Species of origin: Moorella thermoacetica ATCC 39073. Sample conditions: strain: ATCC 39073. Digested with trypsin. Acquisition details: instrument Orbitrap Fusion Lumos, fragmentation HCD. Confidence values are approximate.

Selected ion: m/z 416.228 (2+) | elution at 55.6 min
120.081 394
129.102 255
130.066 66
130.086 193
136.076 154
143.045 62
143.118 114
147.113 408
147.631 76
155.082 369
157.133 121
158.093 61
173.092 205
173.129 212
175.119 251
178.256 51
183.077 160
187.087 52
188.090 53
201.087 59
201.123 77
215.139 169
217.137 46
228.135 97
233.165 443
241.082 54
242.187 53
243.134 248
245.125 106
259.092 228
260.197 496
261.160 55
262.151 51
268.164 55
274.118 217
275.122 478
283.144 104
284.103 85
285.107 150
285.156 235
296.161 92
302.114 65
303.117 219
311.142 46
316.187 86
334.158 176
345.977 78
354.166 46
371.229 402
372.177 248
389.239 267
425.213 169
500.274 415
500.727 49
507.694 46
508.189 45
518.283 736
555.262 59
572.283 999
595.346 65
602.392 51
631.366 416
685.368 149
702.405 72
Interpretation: EALEEIK
Probability: 99%
Modifications: none
Formula: C36H62N8O14
Explained intensity: 39%
Species: Moorella thermoacetica
Observed mass: 830.441 Da
Cleavage: one end was not made by the enzyme
Residues the ladder does not order: none
Marked peaks:
120.081 394 ?
129.102 255 y1-H2O
130.066 66 ?
130.086 193 y1-NH3
136.076 154 ?
143.045 62 ?
143.118 114 ?
147.113 408 y1
147.631 76 ?
155.082 369 ?
157.133 121 ?
158.093 61 ?
173.092 205 a2
173.129 212 ?
175.119 251 ?
178.256 51 ?
183.077 160 b2-H2O
187.087 52 ?
188.090 53 ?
201.087 59 b2
201.123 77 ?
215.139 169 ?
217.137 46 ?
228.135 97 ?
233.165 443 ?
241.082 54 ?
242.187 53 y2-H2O
243.134 248 ?
245.125 106 ?
259.092 228 ?
260.197 496 y2
261.160 55 ?
262.151 51 ?
268.164 55 ?
274.118 217 ?
275.122 478 ?
283.144 104 ?
284.103 85 ?
285.107 150 ?
285.156 235 ?
296.161 92 b3-H2O
302.114 65 ?
303.117 219 ?
311.142 46 ?
316.187 86 y5++
334.158 176 ?
345.977 78 ?
354.166 46 int LEE-H2O
371.229 402 y3-H2O
372.177 248 int LEE
389.239 267 y3
425.213 169 ?
500.274 415 y4-H2O
500.727 49 ?
507.694 46 ?
508.189 45 ?
518.283 736 y4
555.262 59 ?
572.283 999 ?
595.346 65 ?
602.392 51 ?
631.366 416 y5
685.368 149 ?
702.405 72 y6